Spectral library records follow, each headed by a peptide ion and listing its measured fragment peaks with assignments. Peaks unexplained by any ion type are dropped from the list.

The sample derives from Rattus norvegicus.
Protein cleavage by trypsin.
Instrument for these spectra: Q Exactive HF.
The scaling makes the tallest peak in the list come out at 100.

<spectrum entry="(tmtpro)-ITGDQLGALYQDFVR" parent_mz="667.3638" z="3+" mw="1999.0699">
<mz>120.081 136.076 171.113 173.056 175.119 242.150 244.093 274.103 274.187 305.215 390.304 402.162 407.156 418.298 421.256 519.346 558.357 576.368 647.315 664.341 691.394 791.458 801.443 810.377 819.453 827.404 932.537 940.489 989.559 1011.526 1060.596 1068.547 1181.631</mz>
<intensity>5 14 3 5 16 6 7 12 3 4 5 3 5 44 20 20 5 16 5 29 57 10 3 4 100 75 14 37 18 20 12 84 10</intensity>
<ion>"immonium F" "immonium Y" "internal-LG" "internal-GD" "y1" "internal-QL" "internal-DQ" "internal-TGD" "y2" "tag ion" "a1" "internal-TGDQ" "internal-YQD" "b1" "y3" "b2" "b3-18" "b3" "y5-17" "y5" "b4" "a5" "b5-18" "y6-17" "b5" "y6" "b6" "y7" "b7" "y8" "b8" "y9" "y10"</ion>
</spectrum>
P(correct): 0.99

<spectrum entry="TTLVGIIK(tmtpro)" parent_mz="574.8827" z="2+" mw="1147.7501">
<mz>157.097 175.108 185.092 185.165 187.144 203.103 213.160 215.139 270.181 298.176 305.214 316.187 451.320 454.266 472.276 564.404 677.488 734.510 833.578</mz>
<intensity>5 9 40 13 5 23 6 6 13 69 12 13 88 8 5 100 21 99 26</intensity>
<ion>"internal-VG" "a2" "b2-18" "internal-LV-28" "internal-TL-28" "b2" "internal-LV" "internal-TL" "internal-LVG" "b3-18" "tag ion" "b3" "y1" "b5-18" "b5" "y2" "y3" "y4" "y5"</ion>
</spectrum>
P(correct): 0.99

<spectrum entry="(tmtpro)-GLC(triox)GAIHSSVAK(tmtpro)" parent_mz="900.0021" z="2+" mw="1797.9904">
<mz>110.071 305.215 362.236 447.325 451.320 475.320 522.357 621.426 626.314 683.335 708.458 754.372 795.489 867.455 890.998 914.536 932.548 1004.516 1045.633 1116.670 1173.691 1259.640 1324.686 1348.684 1798.998</mz>
<intensity>5 11 22 13 32 62 36 12 13 58 25 49 52 7 7 9 100 11 34 19 57 6 7 6 51</intensity>
<ion>"immonium H" "tag ion" "b1" "a2" "y1" "b2" "y2" "y3" "b3" "b4" "y4" "b5" "y5" "b6" "parent-18^2" "y6-18" "y6" "b7" "y7" "y8" "y9" "b10-18" "y10" "b11" "parent"</ion>
</spectrum>
P(correct): 0.90

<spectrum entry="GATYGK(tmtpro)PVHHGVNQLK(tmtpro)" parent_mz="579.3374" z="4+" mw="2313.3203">
<mz>110.071 136.076 212.103 230.113 305.214 334.187 451.320 490.330 564.404 653.394 806.506 864.488 882.501 962.596 1082.628 1099.654 1236.714 1415.810 1432.835 1604.860 1622.873 1750.923 1922.156</mz>
<intensity>29 34 11 13 30 9 100 29 35 16 12 9 12 23 9 29 16 14 50 8 24 9 12</intensity>
<ion>"immonium H" "immonium Y" "b3-18" "b3" "tag ion" "internal-PVH" "y1" "internal-GK(tmtpro)" "y2" "internal-YGK(tmtpro)" "y4" "b6-18" "b6" "y6" "y7-17" "y7" "y8" "y10-17" "y10" "b13-18" "b13" "b14" "y12"</ion>
</spectrum>
P(correct): 0.99